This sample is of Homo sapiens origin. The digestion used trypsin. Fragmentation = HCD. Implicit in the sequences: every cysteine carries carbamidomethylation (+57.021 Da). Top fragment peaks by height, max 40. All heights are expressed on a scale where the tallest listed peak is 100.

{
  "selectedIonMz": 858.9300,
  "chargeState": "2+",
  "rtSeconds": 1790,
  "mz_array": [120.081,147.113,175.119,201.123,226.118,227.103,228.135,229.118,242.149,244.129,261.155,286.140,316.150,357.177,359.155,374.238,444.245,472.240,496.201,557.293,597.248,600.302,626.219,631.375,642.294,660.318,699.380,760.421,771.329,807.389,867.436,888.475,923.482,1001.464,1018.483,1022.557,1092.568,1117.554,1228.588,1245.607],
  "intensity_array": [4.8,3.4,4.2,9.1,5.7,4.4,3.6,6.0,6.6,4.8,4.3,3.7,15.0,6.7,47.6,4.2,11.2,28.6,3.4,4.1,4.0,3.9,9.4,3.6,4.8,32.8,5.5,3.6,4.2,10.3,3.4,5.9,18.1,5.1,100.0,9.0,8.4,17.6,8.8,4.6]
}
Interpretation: [Carbamyl]-SLDIQVPNFPADETK
Confidence in the match: 0.99
PTMs: carbamylation on the N-terminus | Chemical formula: C75H117N19O27 | Calculated monoisotopic mass: 1715.8366 Da | Matched intensity: 72% | Backbone bonds with an ion: 8 of 14
Interpreted peaks: immonium F (120.081), y_1 (147.113), internal-LD-CO (201.123), b_2-H2O (226.118), internal-QV (228.135), internal-LD (229.118), internal-IQ (242.149), b_2 (244.129), internal-DIQ (357.177), b_3 (359.155), a_4 (444.245), b_4 (472.240), b_5 (600.302), y_6 (660.318), y_7 (807.389), y_9-NH3 (1001.464), y_9 (1018.483), y_10 (1117.554), y_11-NH3 (1228.588), y_11 (1245.607)